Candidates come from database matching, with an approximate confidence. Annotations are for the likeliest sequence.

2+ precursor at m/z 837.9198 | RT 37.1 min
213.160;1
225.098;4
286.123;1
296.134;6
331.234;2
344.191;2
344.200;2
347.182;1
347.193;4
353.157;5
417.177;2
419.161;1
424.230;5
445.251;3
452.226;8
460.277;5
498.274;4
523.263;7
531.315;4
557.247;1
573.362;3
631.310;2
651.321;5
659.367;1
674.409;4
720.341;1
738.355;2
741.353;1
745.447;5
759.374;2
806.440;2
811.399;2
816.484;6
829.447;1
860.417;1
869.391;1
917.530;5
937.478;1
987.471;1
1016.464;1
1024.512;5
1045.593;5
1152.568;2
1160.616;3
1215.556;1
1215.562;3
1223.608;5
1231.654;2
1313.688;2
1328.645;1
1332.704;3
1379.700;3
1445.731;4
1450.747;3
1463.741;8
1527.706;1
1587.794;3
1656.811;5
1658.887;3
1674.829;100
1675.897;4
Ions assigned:
225.098	b2
296.134	b3
347.193	y3
353.157	b4
424.230	a5
452.226	b5
460.277	y4
523.263	b6
531.315	y5
651.321	b7
659.367	y6
720.341	b8-H2O
738.355	b8
806.440	y7
869.391	b9
937.478	y8
1016.464	b10
1024.512	y9
1152.568	y10
1215.556	b12
1223.608	y11
1328.645	b13
1379.700	y13
1450.747	y14
1587.794	y15
1674.829	p
Top candidate: SHAGVAQSMFQALAEK
Estimated confidence: 99%
Modifications: none | Chemical formula: C72H115N21O23S | Theoretical neutral mass: 1673.8195 Da | Matched intensity: 66% | Backbone bonds with an ion: 13 of 15 | Protein match: Aspartokinase (CCNA_00886, A0A0H3C6R1) | Position in protein: 361-376 | Organism: Caulobacter vibrioides | Measured neutral mass: 1673.825 Da
Likely co-fragmented peptide: IVMTADQTAATLELAK/2 at m/z 838.45, with b2 213.160, y3 331.234, b3 344.200, b4 445.251, y5 573.362, b6 631.310, y6 674.409, y7 745.447, b7 759.374, y8 816.484, b8 860.417, y9 917.530, y10 1045.593, y11 1160.616, y12 1231.654, y13 1332.704, y14 1463.741

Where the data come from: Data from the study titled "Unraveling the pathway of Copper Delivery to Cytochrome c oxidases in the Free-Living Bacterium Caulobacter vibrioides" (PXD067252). Organism: Caulobacter vibrioides NA1000. Digestion was done with trypsin. Instrument of acquisition: timsTOF Pro.